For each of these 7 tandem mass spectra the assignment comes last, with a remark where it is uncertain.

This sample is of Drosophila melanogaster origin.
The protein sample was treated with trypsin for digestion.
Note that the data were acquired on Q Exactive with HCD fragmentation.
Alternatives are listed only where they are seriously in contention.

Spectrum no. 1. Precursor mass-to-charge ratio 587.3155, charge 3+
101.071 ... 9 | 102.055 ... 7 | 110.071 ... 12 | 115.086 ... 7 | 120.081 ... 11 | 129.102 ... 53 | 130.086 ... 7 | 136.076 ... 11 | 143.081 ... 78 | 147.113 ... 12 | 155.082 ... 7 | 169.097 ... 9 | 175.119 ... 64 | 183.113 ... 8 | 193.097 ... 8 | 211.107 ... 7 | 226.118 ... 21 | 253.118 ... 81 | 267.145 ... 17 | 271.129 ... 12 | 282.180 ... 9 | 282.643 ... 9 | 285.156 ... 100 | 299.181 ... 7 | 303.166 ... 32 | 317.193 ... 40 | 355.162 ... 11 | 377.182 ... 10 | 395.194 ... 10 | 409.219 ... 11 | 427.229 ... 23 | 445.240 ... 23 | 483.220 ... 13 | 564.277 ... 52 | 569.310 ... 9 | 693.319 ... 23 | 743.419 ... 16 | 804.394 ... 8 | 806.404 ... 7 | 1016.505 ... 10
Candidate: no reliable match

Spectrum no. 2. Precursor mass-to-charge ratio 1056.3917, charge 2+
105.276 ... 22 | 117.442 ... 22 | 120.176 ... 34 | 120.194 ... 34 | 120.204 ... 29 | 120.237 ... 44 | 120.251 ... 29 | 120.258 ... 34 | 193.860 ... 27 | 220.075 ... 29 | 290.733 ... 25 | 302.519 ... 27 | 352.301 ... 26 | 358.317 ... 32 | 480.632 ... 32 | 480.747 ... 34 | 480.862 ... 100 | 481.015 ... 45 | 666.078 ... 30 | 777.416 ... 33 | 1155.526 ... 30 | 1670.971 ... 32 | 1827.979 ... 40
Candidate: no confident match

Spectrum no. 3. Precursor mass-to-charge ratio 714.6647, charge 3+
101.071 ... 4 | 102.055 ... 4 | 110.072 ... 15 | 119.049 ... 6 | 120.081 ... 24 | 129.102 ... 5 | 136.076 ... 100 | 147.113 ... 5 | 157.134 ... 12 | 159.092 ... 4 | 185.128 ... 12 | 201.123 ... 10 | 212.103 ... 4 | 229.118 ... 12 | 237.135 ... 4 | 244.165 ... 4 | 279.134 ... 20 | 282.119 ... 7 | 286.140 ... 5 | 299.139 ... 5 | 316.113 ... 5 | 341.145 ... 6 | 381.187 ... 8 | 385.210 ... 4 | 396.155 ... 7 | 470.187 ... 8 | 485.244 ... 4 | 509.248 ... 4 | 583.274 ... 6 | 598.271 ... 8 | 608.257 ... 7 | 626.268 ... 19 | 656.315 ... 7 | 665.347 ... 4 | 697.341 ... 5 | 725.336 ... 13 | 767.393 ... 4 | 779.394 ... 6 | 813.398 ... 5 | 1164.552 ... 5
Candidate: not identified

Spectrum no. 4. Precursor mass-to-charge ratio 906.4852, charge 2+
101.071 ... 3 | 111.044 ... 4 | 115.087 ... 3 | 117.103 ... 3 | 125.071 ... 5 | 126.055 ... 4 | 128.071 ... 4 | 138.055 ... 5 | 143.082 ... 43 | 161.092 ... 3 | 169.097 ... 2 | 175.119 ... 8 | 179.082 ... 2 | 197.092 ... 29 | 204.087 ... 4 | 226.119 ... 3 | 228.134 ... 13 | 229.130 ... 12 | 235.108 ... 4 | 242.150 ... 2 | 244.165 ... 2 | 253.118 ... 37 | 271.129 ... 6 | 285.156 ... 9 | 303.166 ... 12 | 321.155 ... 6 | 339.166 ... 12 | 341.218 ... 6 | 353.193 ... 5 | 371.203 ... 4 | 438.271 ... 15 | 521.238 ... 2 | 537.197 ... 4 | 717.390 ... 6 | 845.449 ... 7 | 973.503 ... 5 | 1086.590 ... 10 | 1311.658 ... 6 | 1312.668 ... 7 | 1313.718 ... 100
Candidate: not identified

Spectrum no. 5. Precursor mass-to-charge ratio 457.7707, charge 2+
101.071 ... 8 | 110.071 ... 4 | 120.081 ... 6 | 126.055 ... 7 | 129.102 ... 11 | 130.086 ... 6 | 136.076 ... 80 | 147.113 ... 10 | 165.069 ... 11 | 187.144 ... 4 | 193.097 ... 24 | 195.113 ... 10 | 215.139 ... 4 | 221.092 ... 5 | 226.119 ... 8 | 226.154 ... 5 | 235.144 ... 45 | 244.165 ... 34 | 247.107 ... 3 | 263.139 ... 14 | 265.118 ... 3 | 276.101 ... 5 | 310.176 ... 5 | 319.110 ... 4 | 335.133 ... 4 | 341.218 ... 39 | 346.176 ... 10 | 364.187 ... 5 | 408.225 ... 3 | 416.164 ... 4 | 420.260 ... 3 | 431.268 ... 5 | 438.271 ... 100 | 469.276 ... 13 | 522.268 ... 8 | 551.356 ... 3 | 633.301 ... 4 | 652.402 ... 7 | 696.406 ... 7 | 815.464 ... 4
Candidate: YISLPPPK, probability 90%
Order not fixed by the main ion series: Y1-S3
Annotated peaks:
y1-H2O	129.10
y1-NH3	130.09
immonium Y	136.08
y1	147.11
PP internal	195.11
y2-H2O	226.15
y2	244.17
y3	341.22
b3-H2O	346.18
b3	364.19
y4-H2O	420.26
y4	438.27
y5	551.36

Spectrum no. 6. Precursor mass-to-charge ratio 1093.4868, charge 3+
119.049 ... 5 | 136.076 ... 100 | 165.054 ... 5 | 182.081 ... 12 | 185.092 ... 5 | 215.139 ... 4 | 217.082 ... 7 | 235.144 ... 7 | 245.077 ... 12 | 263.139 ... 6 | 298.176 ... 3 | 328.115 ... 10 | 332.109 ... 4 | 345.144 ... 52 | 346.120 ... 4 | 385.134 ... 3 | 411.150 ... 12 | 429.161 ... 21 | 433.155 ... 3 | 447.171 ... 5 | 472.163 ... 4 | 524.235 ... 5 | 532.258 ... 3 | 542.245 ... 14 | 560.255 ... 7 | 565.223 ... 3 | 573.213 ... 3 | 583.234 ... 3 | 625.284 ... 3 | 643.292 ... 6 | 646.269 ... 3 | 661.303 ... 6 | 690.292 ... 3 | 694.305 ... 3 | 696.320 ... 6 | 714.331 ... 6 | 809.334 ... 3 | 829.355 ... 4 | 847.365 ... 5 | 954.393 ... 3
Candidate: no peptide assigned

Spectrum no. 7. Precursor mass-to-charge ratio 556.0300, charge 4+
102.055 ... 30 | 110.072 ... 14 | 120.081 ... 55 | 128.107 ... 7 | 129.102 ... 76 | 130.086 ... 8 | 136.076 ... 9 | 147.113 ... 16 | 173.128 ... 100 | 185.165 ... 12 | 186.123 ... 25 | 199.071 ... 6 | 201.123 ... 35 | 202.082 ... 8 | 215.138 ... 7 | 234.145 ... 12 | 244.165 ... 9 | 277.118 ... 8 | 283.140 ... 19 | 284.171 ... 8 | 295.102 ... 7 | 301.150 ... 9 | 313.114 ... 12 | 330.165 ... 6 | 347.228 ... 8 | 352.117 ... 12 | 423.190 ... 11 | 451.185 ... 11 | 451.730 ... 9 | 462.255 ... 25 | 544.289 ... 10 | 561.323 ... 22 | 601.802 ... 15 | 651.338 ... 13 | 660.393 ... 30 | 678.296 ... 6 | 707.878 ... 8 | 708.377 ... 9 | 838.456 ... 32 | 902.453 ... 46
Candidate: SLESNFELVDGKPFNM[+15.9949]LHK, probability 99%
Order not fixed by the main ion series: S1-L2, S4-E7, D10-K12, P13-N15, M16-L17
Annotated peaks:
immonium E	102.06
immonium H	110.07
immonium F	120.08
y1-H2O	129.10
y1-NH3	130.09
y1	147.11
a2	173.13
GK internal	186.12
b2	201.12
SN internal	202.08
FE internal	277.12
y2	284.17
DGK internal	301.15
b3	330.17
y7++	451.73
y4	544.29
y10++	601.80
y11++	651.34
y12++	707.88
y12++ isotope	708.38
y7-CH4SO	838.46
y7	902.45